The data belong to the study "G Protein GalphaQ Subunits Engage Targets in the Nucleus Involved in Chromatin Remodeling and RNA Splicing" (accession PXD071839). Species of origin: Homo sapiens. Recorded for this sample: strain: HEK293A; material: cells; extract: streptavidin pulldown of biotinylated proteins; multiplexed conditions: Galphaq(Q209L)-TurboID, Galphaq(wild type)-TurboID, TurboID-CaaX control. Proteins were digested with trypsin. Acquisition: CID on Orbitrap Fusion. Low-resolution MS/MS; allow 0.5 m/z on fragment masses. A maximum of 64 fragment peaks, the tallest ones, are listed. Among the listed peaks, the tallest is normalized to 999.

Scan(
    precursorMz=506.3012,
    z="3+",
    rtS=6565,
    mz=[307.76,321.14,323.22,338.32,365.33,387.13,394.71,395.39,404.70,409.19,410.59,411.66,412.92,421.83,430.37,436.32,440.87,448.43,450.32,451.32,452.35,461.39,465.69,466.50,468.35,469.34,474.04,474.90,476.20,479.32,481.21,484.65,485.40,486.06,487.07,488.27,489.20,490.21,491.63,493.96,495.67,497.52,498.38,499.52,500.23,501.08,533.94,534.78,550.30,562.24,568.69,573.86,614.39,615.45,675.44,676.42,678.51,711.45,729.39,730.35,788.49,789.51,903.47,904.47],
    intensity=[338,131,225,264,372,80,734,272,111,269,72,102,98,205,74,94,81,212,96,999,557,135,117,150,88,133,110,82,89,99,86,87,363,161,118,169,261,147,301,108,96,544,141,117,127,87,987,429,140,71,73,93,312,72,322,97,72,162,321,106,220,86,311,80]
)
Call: [TMTpro]-QELIDYK[TMTpro] (almost certain, 99%)
Modified residues: a TMTpro tag on the N-terminus and a TMTpro tag on K7; Chemical formula: C57[13C]14H115N11[15N]4O20; Explained intensity: 44%; Bond coverage: 5 of 6; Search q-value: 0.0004; Species: Homo sapiens; Precursor neutral mass: 1515.882 Da; Residues whose order the peaks leave open: Q1-E2
Peaks accounted for:
451.32  y(1)
614.39  y(2)
307.76  y(2)^2
729.39  y(3)
365.33  y(3)^2
421.83  y(4)^2
562.24  b(2)
675.44  b(3)
788.49  b(4)
394.71  b(4)^2
903.47  b(5)
533.94  b(6)^2
711.45  y(3)-18
615.45  y(2) M+1
676.42  b(3) M+1
730.35  y(3) M+1
789.51  b(4) M+1
904.47  b(5) M+1